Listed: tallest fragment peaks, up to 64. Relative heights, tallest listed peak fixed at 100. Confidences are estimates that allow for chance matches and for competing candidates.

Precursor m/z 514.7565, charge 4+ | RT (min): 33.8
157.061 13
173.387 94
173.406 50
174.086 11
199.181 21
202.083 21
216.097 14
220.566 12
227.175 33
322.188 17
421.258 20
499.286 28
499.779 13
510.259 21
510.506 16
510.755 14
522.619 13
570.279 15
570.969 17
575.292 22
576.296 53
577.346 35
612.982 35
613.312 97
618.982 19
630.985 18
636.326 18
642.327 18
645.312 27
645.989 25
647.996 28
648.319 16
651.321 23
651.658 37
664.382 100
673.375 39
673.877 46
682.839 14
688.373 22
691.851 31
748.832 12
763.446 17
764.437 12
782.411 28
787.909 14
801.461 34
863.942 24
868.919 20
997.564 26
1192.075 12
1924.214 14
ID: NSQYW(+31.99)GYKPHVSGVVFR (good)
Elemental formula: C95H134N26O26 | Error: +0.3 ppm | Share of listed intensity explained: 41% | Cleavages seen: 11 of 16 | Residues the ladder does not order: G6-K8, P9-H10, G13-V14, F16-R17
Fragment assignments:
- 322.188: y2
- 421.258: y3
- 577.346: y5
- 664.382: y6
- 763.446: y7
- 997.564: y9
- 499.286: y9 2+
- 673.375: y12 2+
- 782.411: y13 2+
- 863.942: y14 2+
- 576.296: y14 3+
- 618.982: y15 3+
- 647.996: y16 3+
- 202.083: b2
- 174.086: a2
- 510.259: precursor-H2O 4+
- 510.506: precursor-NH3 4+
- 510.755: precursor-NH3 4+ M+1
- 673.877: y12 2+ M+1

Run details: The material is from Ferrimicrobium acidiphilum DSM 19497. The sample: run type: fraction series; strain: DSM 19497; material: cells; fraction: basic reverse phase fraction 02. Cleaved with trypsin. Fragmentation by HCD; spectra measured on Orbitrap Fusion.